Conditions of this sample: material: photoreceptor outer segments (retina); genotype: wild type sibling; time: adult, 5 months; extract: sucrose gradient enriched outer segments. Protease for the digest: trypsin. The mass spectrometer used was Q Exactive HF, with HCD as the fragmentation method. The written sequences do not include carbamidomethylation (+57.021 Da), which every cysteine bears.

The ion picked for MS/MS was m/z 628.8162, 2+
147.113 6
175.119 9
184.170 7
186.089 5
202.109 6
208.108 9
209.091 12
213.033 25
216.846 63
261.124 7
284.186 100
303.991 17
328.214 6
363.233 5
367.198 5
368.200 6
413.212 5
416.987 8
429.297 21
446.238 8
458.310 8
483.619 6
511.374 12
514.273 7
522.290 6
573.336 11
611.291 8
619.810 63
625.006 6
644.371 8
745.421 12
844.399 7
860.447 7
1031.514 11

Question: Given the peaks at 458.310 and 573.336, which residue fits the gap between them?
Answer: The gap amounts to 115.026; the matching residue is aspartate (D) at residue mass 115.027.

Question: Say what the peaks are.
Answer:
y1 +R 175.119
y4 +AVL 458.310
y5 +D 573.336
y6 +A 644.371
y7 +T 745.421
y8 +D 860.447
y10 +GN 1031.514
b2-H2O 208.108
b2-NH3 209.091
precursor-H2O²⁺ 619.810

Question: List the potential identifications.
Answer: QPGNDTADAVLR
Est. probability: 0.99

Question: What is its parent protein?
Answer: Prefoldin subunit 3 (vbp1, Q503D5), residues 36 to 47.